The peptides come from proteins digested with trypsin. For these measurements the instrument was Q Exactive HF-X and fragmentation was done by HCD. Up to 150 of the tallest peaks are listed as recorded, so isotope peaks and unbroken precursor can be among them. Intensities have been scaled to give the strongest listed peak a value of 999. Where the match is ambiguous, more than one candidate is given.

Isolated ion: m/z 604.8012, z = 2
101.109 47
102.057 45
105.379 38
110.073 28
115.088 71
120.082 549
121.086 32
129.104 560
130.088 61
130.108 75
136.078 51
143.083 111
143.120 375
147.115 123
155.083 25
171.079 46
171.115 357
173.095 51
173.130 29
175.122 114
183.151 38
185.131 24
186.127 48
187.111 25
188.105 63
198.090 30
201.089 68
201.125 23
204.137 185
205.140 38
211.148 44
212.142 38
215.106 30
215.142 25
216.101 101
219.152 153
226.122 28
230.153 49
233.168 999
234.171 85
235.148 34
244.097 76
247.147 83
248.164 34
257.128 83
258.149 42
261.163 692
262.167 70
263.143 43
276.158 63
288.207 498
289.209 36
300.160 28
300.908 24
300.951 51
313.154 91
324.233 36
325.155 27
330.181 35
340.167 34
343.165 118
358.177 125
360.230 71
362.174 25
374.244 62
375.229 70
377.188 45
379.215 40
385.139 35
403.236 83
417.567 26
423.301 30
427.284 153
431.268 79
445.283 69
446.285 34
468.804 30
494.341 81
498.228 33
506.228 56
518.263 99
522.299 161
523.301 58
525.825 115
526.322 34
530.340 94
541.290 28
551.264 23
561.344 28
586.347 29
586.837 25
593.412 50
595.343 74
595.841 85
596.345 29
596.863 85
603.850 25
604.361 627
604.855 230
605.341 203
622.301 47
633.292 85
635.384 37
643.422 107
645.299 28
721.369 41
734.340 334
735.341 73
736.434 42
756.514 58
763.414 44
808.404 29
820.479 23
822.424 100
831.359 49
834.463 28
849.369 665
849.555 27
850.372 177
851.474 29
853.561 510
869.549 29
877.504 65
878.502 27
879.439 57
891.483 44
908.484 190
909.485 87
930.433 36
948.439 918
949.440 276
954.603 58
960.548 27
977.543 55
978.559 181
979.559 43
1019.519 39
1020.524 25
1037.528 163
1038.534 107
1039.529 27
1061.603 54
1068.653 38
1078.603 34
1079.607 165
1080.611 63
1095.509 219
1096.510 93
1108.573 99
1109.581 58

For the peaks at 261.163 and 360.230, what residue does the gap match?
Observed 99.067, residue mass 99.068, matched to valine (V).

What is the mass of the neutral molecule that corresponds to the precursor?
The m/z less the proton mass (1.00728), all multiplied by 2, is 1207.588 Da.

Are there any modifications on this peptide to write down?
No modification to report.

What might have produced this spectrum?
IFVDTDDDIR
Confidence in the match: near certain, 99%
Close rivals: nothing close

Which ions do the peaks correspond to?
120.082 [imm. F], 121.086 [imm. F 13C], 175.122 [y_1], 187.111 [int(VD-CO)], 215.106 [int(VD)], 219.152 [int(FV-CO)], 233.168 [a_2], 234.171 [a_2 13C], 247.147 [int(FV)], 261.163 [b_2], 262.167 [b_2 13C], 288.207 [y_2], 289.209 [y_2 13C], 360.230 [b_3], 362.174 [int(FVD)], 403.236 [y_3], 518.263 [y_4], 633.292 [y_5], 734.340 [y_6], 735.341 [y_6 13C], 831.359 [y_7-H2O], 849.369 [y_7], 850.372 [y_7 13C], 930.433 [y_8-H2O], 948.439 [y_8], 949.440 [y_8 13C], 1095.509 [y_9], 1096.510 [y_9 13C]
Apparently also in the isolation window: VAEGDTIFVEK, charge 2, m/z 604.32; its peaks: 147.115 [y_1], 171.115 [b_2], 276.158 [y_2], 300.160 [b_3], 375.229 [y_3], 522.299 [y_4], 635.384 [y_5], 736.434 [y_6], 908.484 [y_8], 1037.528 [y_9], 1108.573 [y_10]